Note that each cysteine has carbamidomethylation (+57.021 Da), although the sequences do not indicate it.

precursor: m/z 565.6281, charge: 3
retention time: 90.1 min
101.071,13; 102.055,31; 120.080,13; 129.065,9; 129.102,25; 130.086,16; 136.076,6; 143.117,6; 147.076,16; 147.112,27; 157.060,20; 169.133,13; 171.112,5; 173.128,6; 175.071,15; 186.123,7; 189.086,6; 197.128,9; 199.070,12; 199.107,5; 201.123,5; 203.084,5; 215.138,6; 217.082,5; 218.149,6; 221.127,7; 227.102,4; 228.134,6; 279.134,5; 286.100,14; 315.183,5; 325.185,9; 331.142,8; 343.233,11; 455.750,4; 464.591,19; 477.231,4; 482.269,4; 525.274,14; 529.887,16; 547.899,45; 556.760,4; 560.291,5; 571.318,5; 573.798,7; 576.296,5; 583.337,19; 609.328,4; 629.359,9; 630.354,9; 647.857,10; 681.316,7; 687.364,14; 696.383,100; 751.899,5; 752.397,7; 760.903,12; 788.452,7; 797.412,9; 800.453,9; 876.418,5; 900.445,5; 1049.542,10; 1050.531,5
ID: SSEPEVRIPENNPVK (firm)
Modified residues: none
Elemental formula: C72H119N21O26
Calculated mass: 1693.8635 Da
Mass error: -0.6 ppm
Matched intensity: 50%
Bonds covered: 9 of 14
Taxon: Homo sapiens
Neutral mass: 1693.862 Da
Annotation:
ion	m/z
y1	147.112
y3	343.233
y5	571.318
y7	797.412
y8++	455.750
y10++	583.337
y11++	647.857
y12++	696.383
y12+++	464.591
y13++	760.903
b2	175.071
y1-H2O	129.102
y1-NH3	130.086
y13-H2O++	751.899
y13-NH3++	752.397
b2-H2O	157.060
b3-H2O	286.100
a2	147.076
PEVR internal	482.269
imm(E)	102.055

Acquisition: Organism of origin: Homo sapiens. Fragmentation used: HCD.